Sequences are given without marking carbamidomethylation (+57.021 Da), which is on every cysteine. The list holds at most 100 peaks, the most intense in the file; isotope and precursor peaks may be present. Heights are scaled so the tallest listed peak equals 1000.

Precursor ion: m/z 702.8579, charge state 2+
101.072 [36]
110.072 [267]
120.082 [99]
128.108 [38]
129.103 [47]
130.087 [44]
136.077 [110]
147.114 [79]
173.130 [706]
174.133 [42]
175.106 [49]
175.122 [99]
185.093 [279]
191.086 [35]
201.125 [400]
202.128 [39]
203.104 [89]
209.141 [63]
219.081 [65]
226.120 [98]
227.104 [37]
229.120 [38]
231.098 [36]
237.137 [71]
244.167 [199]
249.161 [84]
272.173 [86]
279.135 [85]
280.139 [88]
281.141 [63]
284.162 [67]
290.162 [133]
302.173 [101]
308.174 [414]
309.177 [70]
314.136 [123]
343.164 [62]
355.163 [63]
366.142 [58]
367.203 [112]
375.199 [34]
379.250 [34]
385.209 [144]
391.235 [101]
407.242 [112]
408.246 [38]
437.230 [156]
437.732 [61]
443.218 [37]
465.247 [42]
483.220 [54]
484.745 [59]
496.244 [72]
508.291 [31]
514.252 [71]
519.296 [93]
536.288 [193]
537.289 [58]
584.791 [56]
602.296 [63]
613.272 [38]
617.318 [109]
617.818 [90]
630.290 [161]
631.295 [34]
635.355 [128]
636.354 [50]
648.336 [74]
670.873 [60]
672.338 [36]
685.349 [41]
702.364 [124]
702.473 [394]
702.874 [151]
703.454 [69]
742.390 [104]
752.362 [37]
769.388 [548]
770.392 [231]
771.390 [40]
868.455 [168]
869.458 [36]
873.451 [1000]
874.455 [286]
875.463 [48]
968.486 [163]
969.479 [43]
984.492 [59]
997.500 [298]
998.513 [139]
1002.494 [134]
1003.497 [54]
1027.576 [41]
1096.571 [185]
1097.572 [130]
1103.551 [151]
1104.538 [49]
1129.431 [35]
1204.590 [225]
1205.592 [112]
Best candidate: SITTEPQEGAFPK
Reliability: very strong, 99%
Formula: C62H97N15O22; Calculated mass: 1403.6933 Da; Source protein: Beta-1-syntrophin (SNTB1, Q13884); Order not shown by the fragments: S1-I2, P6-Q7, G9-A10
Interpreted peaks:
- 101.072: immonium Q
- 120.082: immonium F
- 129.103: y1-H2O
- 130.087: y1-NH3
- 147.114: y1
- 173.130: a2
- 174.133: a2 isotope
- 201.125: b2
- 202.128: b2 isotope
- 244.167: y2
- 284.162: b3-H2O
- 302.173: b3
- 355.163: internal EPQ
- 385.209: b4-H2O
- 391.235: y3
- 437.230: y8++
- 437.732: y8++ isotope
- 483.220: internal PQEGA
- 514.252: b5-H2O
- 519.296: y5
- 630.290: internal PQEGAF
- 631.295: internal PQEGAF isotope
- 648.336: y6
- 873.451: y8
- 874.455: y8 isotope
- 875.463: y8 2nd isotope
- 984.492: y9-H2O
- 1002.494: y9
- 1003.497: y9 isotope
- 1103.551: y10
- 1204.590: y11
- 1205.592: y11 isotope

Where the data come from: This one is from Homo sapiens. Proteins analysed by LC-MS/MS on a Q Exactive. Sample details: method: Q Exactive, LC-MS/MS. Method used for fragmentation: HCD.